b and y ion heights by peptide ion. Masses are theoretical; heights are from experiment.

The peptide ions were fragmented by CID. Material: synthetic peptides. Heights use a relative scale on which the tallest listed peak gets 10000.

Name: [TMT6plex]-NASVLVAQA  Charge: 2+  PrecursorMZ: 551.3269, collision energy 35
{813.50, 10000} = b_6
{884.54, 5093} = b_7
{714.43, 4183} = b_5
{289.15, 2729} = y_3
{218.11, 1455} = y_2
{601.35, 1455} = b_4
{501.30, 1091} = y_5
{388.22, 909} = y_4
{502.28, 546} = b_3
{344.21, 182} = b_1
{415.25, 182} = b_2
{600.37, 182} = y_6

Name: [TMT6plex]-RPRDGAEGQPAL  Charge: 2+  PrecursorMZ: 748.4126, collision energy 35
{506.28, 10000} = b_7^2+
{682.87, 8301} = b_11^2+
{1110.55, 5898} = y_11
{598.82, 4500} = b_9^2+
{639.43, 3201} = b_3
{300.19, 2800} = y_3
{386.27, 2700} = b_1
{754.45, 1899} = b_4
{534.79, 1600} = b_8^2+
{647.35, 1600} = b_10^2+
{441.76, 1400} = b_6^2+
{483.32, 900} = b_2
{485.27, 700} = y_5
{1011.55, 700} = b_7
{614.31, 500} = y_6
{857.40, 400} = y_9
{1068.57, 400} = b_8
{1196.63, 400} = b_9
{428.25, 300} = y_4
{685.35, 300} = y_7
{811.47, 300} = b_5
{882.51, 300} = b_6
{555.78, 200} = y_11^2+
{1013.50, 100} = y_10

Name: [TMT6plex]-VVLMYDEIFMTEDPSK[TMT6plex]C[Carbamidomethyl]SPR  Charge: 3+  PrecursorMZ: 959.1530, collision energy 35
{530.79, 10000} = y_7^2+
{1060.58, 3201} = y_7
{1079.56, 2000} = b_7
{1815.87, 2000} = b_13
{1274.11, 1801} = y_19^2+
{1192.65, 1500} = b_8
{1224.58, 1200} = y_18^2+
{672.43, 1100} = b_4
{541.39, 1000} = b_3
{1168.03, 1000} = y_17^2+
{428.31, 800} = b_2
{950.52, 800} = b_6
{1102.51, 800} = y_16^2+
{1339.72, 800} = b_9
{835.49, 700} = b_5
{842.41, 700} = y_12^2+
{329.24, 600} = b_1
{588.31, 600} = y_8^2+
{1175.60, 600} = y_8
{1405.69, 600} = y_10
{898.95, 500} = y_13^2+
{703.35, 400} = y_10^2+
{1304.65, 400} = y_9
{1470.76, 400} = b_10
{1683.80, 400} = y_12
{519.23, 300} = y_4
{768.87, 300} = y_11^2+
{963.52, 300} = y_6
{1020.98, 300} = y_15^2+
{1259.13, 300} = b_17^2+
{1351.17, 300} = b_19^2+
{1536.73, 300} = y_11
{359.20, 200} = y_3
{652.83, 200} = y_9^2+
{876.49, 200} = y_5
{1302.64, 200} = b_18^2+
{1179.11, 100} = b_16^2+
{1571.81, 100} = b_11
{1700.85, 100} = b_12

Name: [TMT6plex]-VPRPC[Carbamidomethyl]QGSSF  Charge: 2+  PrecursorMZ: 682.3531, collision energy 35
{1035.47, 10000} = y_9
{329.24, 3601} = b_1
{599.81, 1700} = b_9^2+
{556.30, 1300} = b_8^2+
{782.31, 1100} = y_7
{582.39, 1000} = b_3
{512.78, 500} = b_7^2+
{484.27, 400} = b_6^2+
{525.23, 300} = y_5
{1111.59, 300} = b_8
{253.12, 200} = y_2
{420.24, 200} = b_5^2+
{967.53, 200} = b_6
{1024.56, 200} = b_7
{426.29, 100} = b_2
{518.24, 100} = y_9^2+
{938.41, 100} = y_8

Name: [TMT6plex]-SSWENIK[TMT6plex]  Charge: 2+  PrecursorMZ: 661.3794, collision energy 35
{376.28, 10000} = y_1
{603.40, 9902} = y_3
{719.36, 7900} = b_4
{833.40, 6602} = b_5
{918.52, 6499} = y_5
{946.48, 6099} = b_6
{732.45, 5200} = y_4
{1005.56, 5200} = y_6
{489.36, 3899} = y_2
{404.23, 3201} = b_2
{590.31, 2800} = b_3
{317.20, 2700} = b_1

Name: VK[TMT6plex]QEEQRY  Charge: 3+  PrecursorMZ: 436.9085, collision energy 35
{457.33, 10000} = b_2
{564.32, 7295} = b_7^2+
{426.70, 5947} = y_6^2+
{422.24, 5674} = b_5^2+
{466.24, 5674} = y_3
{595.28, 5137} = y_4
{357.72, 4055} = b_4^2+
{724.33, 3513} = y_5
{605.32, 2703} = y_7^2+
{293.20, 2162} = b_3^2+
{362.67, 1892} = y_5^2+
{182.08, 1621} = y_1
{338.18, 1081} = y_2
{486.27, 1081} = b_6^2+
{585.39, 1081} = b_3
{229.17, 811} = b_2^2+
{852.38, 270} = y_6

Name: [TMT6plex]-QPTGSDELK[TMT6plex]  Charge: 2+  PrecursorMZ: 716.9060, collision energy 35
{1075.58, 10000} = y_8
{358.23, 5098} = b_1
{618.40, 3899} = y_3
{815.41, 2900} = b_6
{376.28, 1600} = y_1
{1057.54, 1400} = b_8
{489.36, 1000} = y_2
{877.48, 800} = y_6
{944.45, 800} = b_7
{700.38, 600} = b_5
{538.30, 500} = y_8^2+
{733.43, 400} = y_4
{978.53, 400} = y_7
{556.33, 300} = b_3
{613.35, 300} = b_4
{820.46, 300} = y_5
{455.28, 100} = b_2

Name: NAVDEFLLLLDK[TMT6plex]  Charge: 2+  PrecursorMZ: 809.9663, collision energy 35
{491.30, 10000} = y_2
{604.39, 7900} = y_3
{717.47, 5200} = y_4
{1015.55, 4800} = b_9
{1128.63, 4800} = b_10
{376.28, 4199} = y_1
{1243.66, 2400} = b_11
{902.46, 2300} = b_8
{830.55, 2100} = y_5
{789.38, 1300} = b_7
{943.64, 900} = y_6
{676.29, 500} = b_6
{1334.78, 500} = y_9
{1090.71, 400} = y_7
{529.23, 300} = b_5
{285.16, 200} = b_3
{1219.75, 200} = y_8
{400.18, 100} = b_4
{610.38, 100} = y_8^2+
{667.89, 100} = y_9^2+

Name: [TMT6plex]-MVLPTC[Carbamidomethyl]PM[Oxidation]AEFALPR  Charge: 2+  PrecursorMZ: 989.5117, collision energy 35
{573.36, 10000} = b_3
{1405.66, 7002} = y_12
{460.28, 6001} = b_2
{361.21, 3000} = b_1
{603.36, 2000} = y_5
{931.49, 2000} = b_6
{1518.74, 2000} = y_13
{1047.53, 1000} = y_9

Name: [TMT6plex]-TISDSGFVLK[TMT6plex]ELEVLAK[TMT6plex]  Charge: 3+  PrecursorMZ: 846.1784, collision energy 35
{939.53, 10000} = b_13^2+
{946.09, 9702} = y_13^2+
{818.47, 7002} = b_11^2+
{989.07, 6401} = b_14^2+
{646.36, 5601} = b_4
{1045.61, 4600} = b_15^2+
{753.95, 4299} = b_10^2+
{875.01, 3501} = b_12^2+
{560.40, 3201} = y_3
{659.47, 3000} = y_4
{1047.12, 2700} = y_15^2+
{788.51, 2600} = y_5
{1103.66, 2600} = y_16^2+
{447.31, 2500} = y_2
{901.59, 2400} = y_6
{1081.13, 2400} = b_16^2+
{750.99, 2300} = y_9^2+
{376.28, 2000} = y_1
{902.57, 1899} = y_12^2+
{937.48, 1899} = b_7
{1030.63, 1899} = y_7
{1036.55, 1700} = b_8
{800.53, 1300} = y_10^2+
{1003.60, 1200} = y_14^2+
{694.45, 1100} = y_8^2+
{331.22, 1000} = b_1
{1149.64, 1000} = b_9
{790.41, 900} = b_6
{444.30, 800} = b_2
{531.33, 500} = b_3
{733.39, 500} = b_5
{874.06, 400} = y_11^2+
{1387.89, 400} = y_8
{1500.98, 200} = y_9
{330.24, 100} = y_4^2+
{1506.89, 100} = b_10

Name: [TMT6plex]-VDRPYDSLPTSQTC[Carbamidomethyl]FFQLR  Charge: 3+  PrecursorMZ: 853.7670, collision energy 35
{488.26, 10000} = b_6^2+
{1384.67, 3943} = y_11
{588.32, 3804} = b_8^2+
{845.44, 3804} = b_13^2+
{971.48, 3804} = y_7
{1175.63, 3521} = b_8
{1584.78, 3381} = y_13
{1058.52, 3240} = y_17^2+
{870.43, 3098} = y_6
{531.77, 2817} = b_7^2+
{794.91, 2676} = b_12^2+
{1193.09, 2394} = b_18^2+
{730.88, 2253} = b_11^2+
{1186.57, 2253} = y_9
{692.84, 2113} = y_11^2+
{1136.55, 2113} = b_17^2+
{925.45, 1971} = b_14^2+
{975.51, 1971} = b_6
{998.99, 1971} = b_15^2+
{444.27, 1831} = b_2
{710.40, 1831} = y_5
{1099.54, 1831} = y_8
{687.37, 1691} = b_10^2+
{1072.52, 1691} = b_16^2+
{563.33, 1549} = y_4
{636.84, 1409} = b_9^2+
{1287.61, 1409} = y_10
{749.38, 1267} = y_12^2+
{1062.54, 1127} = b_7
{600.37, 986} = b_3
{416.26, 845} = y_3
{792.90, 845} = y_13^2+
{300.69, 704} = b_3^2+
{644.31, 704} = y_10^2+
{430.75, 563} = b_5^2+
{860.48, 563} = b_5
{329.24, 423} = b_1
{550.27, 423} = y_8^2+
{931.94, 423} = y_15^2+
{1116.03, 423} = y_18^2+
{1497.75, 423} = y_12
{288.20, 282} = y_2
{435.72, 282} = y_6^2+
{486.24, 282} = y_7^2+
{593.79, 282} = y_9^2+
{980.47, 282} = y_16^2+
{1588.82, 282} = b_12
{349.21, 141} = b_4^2+
{355.70, 141} = y_5^2+
{1272.68, 141} = b_9
{1373.73, 141} = b_10
{1460.76, 141} = b_11
{1699.81, 141} = y_14
{1959.93, 141} = y_16

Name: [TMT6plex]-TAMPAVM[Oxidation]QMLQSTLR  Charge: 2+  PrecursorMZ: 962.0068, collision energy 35
{533.30, 10000} = b_3
{1390.72, 7271} = y_12
{402.26, 5454} = b_2
{701.39, 2727} = b_5
{800.45, 2727} = b_6
{848.47, 2727} = y_7
{331.22, 1818} = b_1
{717.43, 1818} = y_6
{604.34, 909} = y_5
{947.49, 909} = b_7
{976.52, 909} = y_8
{1123.56, 909} = y_9
{1521.76, 909} = y_13